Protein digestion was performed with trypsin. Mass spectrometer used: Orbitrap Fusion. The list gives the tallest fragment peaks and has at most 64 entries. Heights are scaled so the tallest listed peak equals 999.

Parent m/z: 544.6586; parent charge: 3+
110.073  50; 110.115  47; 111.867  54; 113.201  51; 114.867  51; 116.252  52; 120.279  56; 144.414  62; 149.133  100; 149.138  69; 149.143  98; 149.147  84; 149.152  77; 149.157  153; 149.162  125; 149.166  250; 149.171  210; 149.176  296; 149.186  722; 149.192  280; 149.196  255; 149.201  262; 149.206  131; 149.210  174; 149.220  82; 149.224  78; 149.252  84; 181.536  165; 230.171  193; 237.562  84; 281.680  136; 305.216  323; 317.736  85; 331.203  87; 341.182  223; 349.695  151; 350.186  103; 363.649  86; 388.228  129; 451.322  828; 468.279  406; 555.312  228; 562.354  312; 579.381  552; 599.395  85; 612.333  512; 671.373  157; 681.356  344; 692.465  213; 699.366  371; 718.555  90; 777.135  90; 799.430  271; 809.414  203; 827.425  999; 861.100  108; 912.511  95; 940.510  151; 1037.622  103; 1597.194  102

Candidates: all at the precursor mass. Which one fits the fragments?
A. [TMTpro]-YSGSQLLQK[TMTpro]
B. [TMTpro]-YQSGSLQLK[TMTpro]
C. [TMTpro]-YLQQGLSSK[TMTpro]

A; [TMTpro]-YSGSQLLQK[TMTpro]. Series b and y, matched ions: 9 for A, 5 for B and 2 for C.

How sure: 0.99
Fragment annotation: y2-NH3++ = 281.68, cleaved tag = 305.22, y1 = 451.32, b1 = 468.28, b2 = 555.31, y2-NH3 = 562.35, y2 = 579.38, b3 = 612.33, a4 = 671.37, b4-H2O = 681.36, y3 = 692.47, b4 = 699.37, a5 = 799.43, b5-H2O = 809.41, b5 = 827.43, a6 = 912.51, b6 = 940.51